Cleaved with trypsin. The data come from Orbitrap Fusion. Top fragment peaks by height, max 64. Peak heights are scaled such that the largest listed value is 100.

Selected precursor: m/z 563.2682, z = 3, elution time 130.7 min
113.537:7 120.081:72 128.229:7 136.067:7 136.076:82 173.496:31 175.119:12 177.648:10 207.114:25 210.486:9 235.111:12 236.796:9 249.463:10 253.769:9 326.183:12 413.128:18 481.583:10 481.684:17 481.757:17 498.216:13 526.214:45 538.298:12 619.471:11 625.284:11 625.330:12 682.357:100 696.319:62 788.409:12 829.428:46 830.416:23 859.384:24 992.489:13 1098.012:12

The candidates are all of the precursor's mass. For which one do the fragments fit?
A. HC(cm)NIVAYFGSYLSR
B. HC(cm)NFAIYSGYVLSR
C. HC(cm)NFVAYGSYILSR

A fits best. Count of matched b and y ions: 11 for A, 3 for B and 2 for C.

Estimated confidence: 99%
Fragment assignments: 682.357 -> y6, 136.076 -> imm. Y, 120.081 -> imm. F, 696.319 -> b6, 829.428 -> y7, 526.214 -> b4, 207.114 -> internal AY-28, 859.384 -> b7, 413.128 -> b3, 498.216 -> a4, 992.489 -> y8, 538.298 -> y4, 175.119 -> y1, 235.111 -> internal AY, 625.330 -> y5, 625.284 -> b5